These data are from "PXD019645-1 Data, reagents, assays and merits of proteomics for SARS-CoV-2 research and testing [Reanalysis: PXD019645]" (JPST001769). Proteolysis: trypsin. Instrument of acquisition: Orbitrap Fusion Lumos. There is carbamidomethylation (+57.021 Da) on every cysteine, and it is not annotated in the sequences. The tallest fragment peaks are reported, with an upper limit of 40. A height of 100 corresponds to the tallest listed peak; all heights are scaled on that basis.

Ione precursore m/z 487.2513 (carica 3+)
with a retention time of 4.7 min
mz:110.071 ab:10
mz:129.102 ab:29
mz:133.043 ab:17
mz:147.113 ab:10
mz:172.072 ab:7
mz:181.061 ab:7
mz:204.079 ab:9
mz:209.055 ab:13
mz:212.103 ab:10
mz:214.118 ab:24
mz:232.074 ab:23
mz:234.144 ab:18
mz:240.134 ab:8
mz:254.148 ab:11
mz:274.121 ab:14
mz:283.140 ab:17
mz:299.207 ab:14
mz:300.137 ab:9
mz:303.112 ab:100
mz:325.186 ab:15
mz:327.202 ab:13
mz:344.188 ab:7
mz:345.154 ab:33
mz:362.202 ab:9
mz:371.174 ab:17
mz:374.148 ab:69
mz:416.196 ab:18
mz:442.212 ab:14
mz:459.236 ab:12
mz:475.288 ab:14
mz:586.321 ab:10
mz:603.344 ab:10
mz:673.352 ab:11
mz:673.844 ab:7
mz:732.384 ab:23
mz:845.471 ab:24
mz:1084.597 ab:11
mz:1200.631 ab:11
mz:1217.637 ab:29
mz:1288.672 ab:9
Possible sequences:
1. NGADEKLEQIQSK (0.99)
Modified residues: none | Monoisotopic mass: 1458.7314 Da | Error: +0.4 ppm | Share of listed intensity explained: 31% | Residues the ladder does not order: D4-K6
Interpreted peaks: 129.102 y1-H2O | 147.113 y1 | 172.072 b2 | 234.144 y2 | 344.188 y3-H2O | 362.202 y3 | 475.288 y4 | 586.321 y5-NH3 | 603.344 y5 | 673.352 y12++ | 732.384 y6 | 845.471 y7 | 1084.597 y9-H2O | 1217.637 y10 | 1288.672 y11